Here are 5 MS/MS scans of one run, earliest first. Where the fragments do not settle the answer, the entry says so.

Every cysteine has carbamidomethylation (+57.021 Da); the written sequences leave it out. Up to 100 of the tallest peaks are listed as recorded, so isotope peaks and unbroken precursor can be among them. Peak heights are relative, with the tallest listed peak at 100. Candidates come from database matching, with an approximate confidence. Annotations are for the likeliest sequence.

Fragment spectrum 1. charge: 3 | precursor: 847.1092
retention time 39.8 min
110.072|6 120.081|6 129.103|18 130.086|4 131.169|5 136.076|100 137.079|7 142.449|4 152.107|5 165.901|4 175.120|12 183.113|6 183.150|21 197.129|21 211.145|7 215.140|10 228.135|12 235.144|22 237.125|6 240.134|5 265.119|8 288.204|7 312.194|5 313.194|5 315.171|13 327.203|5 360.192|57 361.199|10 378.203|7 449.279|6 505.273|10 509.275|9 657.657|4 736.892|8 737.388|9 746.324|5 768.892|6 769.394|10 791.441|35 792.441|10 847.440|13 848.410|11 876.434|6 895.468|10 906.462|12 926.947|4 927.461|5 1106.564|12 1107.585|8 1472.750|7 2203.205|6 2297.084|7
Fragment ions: 136.076 (imm Y), 137.079 (imm Y 13C), 175.120 (y1+), 183.150 (int(PI-CO)), 197.129 (b2-H2O+), 211.145 (int(PI)), 215.140 (b2+), 237.125 (int(TY-CO)), 265.119 (int(TY)), 312.194 (int(PIT)), 360.192 (b3-H2O+), 361.199 (b3-H2O+ 13C), 378.203 (b3+), 505.273 (y4+), 736.892 (y14-CH4SO++), 737.388 (y14-CH4SO++ 13C), 768.892 (y14++), 769.394 (y14++ 13C), 791.441 (y7+), 792.441 (y7+ 13C), 876.434 (y17++), 906.462 (y8+), 926.947 (y18++), 1106.564 (y10+)
Likeliest peptide: ITYVPITGGTPSM[+15.9949]VTVDGTKTQTR (high)
Calculated mass: 2538.3000 Da
Error: +2.3 ppm
Matched intensity: 64%
Residues the ladder does not order: I1-T2, V4-I6, G8-T10, P11-V14, T15-V16, G18-K20, T21-T23

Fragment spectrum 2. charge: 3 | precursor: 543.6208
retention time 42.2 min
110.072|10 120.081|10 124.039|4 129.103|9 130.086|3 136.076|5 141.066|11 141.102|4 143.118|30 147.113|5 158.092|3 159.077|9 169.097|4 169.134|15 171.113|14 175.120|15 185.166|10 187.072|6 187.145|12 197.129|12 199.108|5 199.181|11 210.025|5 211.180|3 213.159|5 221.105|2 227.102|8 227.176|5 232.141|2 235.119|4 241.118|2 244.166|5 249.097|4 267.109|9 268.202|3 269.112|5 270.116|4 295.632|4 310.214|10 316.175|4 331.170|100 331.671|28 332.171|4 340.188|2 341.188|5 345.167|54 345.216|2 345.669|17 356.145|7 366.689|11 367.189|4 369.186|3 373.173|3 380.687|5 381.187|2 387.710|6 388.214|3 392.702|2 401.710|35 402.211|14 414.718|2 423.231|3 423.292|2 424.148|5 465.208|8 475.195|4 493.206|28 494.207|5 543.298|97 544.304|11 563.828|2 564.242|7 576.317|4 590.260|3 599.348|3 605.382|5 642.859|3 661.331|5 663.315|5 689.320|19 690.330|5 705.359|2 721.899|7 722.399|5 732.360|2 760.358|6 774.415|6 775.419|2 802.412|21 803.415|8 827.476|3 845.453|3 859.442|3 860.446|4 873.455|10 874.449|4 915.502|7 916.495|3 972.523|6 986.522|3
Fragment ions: 110.072 (imm H), 120.081 (imm F), 158.092 (y1-NH3+), 159.077 (a2+), 175.120 (y1+), 187.072 (b2+), 232.141 (y2+), 563.828 (y9++), 599.348 (y10++), 605.382 (y5+), 642.859 (y11++), 721.899 (y13++), 722.399 (y13++ 13C)
Likeliest peptide: GEGTSAHLRDIFLGR (high)
Calculated mass: 1627.8431 Da
Error: -1.5 ppm
Matched intensity: 9%
Residues the ladder does not order: G1-E2, G3-T4, H7-D10, I11-L13

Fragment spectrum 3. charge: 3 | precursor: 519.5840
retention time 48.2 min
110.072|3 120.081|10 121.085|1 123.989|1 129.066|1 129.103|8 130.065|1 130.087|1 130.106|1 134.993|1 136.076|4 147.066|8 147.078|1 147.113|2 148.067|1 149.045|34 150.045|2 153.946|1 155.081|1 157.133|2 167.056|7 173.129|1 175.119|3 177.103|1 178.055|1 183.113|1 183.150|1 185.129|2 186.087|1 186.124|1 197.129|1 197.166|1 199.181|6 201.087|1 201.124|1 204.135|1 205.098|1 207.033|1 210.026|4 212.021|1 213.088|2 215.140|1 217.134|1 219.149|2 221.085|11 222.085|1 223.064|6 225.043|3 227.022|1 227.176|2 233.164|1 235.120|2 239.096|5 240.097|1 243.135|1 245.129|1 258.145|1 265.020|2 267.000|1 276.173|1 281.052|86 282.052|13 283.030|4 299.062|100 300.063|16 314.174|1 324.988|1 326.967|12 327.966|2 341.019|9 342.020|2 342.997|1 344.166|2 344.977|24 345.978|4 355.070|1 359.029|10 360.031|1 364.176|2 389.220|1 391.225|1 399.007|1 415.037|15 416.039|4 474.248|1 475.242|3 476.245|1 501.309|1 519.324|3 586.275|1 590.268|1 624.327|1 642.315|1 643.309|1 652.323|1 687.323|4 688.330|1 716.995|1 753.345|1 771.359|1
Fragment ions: 110.072 (imm H), 120.081 (imm F), 121.085 (imm F 13C), 175.119 (y1+), 235.120 (b2+), 344.166 (y5++), 364.176 (b3-H2O+), 475.242 (y3+), 476.245 (y3+ 13C), 586.275 (b5+), 590.268 (y4+), 643.309 (b6+), 687.323 (y5+), 688.330 (y5+ 13C), 753.345 (b7-H2O+), 771.359 (b7+)
Likeliest peptide: HPFGFGQVPDNWR (high)
Calculated mass: 1555.7320 Da
Error: -1.2 ppm
Matched intensity: 7%
Residues the ladder does not order: H1-P2, F3-F5, N11-W12

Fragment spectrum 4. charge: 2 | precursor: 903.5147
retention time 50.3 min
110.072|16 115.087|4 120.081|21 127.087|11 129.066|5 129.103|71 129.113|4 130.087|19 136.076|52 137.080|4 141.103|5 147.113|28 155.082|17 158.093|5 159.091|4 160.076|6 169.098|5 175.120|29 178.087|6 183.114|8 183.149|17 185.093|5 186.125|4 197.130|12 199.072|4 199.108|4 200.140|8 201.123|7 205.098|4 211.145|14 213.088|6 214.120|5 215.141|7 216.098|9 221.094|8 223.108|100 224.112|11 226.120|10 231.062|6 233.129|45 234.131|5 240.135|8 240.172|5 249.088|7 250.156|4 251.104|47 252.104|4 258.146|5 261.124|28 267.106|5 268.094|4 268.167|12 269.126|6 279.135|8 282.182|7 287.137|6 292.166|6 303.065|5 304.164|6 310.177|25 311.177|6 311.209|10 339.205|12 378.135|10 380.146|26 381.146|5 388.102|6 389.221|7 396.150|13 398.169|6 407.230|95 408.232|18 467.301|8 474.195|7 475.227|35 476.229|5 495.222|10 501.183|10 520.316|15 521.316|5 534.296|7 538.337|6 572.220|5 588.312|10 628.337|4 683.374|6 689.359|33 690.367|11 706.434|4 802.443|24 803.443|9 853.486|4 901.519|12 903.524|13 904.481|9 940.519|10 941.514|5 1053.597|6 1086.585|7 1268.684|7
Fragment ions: 129.103 (y1-H2O+), 130.087 (y1-NH3+), 136.076 (imm Y), 137.080 (imm Y 13C), 147.113 (y1+), 183.114 (b2-NH3+), 200.140 (b2+), 240.135 (b3-NH3+), 258.146 (int(ISG)), 268.167 (int(GPL)), 269.126 (int(ASQ-H2O)), 282.182 (int(PLA)), 287.137 (int(ASQ)), 292.166 (y2-H2O+), 310.177 (y2+), 311.177 (y2+ 13C), 339.205 (int(GPLA)), 389.221 (y3-H2O+), 407.230 (y3+), 408.232 (y3+ 13C), 467.301 (b5+), 520.316 (y4+), 521.316 (y4+ 13C), 538.337 (b6+), 683.374 (y5+), 853.486 (y7+), 940.519 (y8+), 1053.597 (y9+), 1268.684 (y11+)
Likeliest peptide: AKGPLASQISGLYLPYK (very high)
Calculated mass: 1805.0087 Da
Error: +3.4 ppm
Matched intensity: 36%
Residues the ladder does not order: A1-K2, G3-L5, S7-Q8, G11-L12

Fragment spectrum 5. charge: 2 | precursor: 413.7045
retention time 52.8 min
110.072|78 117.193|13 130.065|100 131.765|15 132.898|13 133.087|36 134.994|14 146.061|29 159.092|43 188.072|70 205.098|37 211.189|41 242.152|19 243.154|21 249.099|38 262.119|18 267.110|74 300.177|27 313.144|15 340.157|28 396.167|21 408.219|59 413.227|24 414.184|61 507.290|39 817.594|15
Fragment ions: 110.072 (imm H), 249.099 (b2-H2O+), 267.110 (b2+)
Likeliest peptide: HENGIEK (low)

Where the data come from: organism=Homo sapiens. Sample details: material: nucleus pulposus cells; extract: co-immunoprecipitate, SDS-PAGE in-gel digest. The digestion used trypsin. Instrument: Q Exactive; fragmentation: HCD.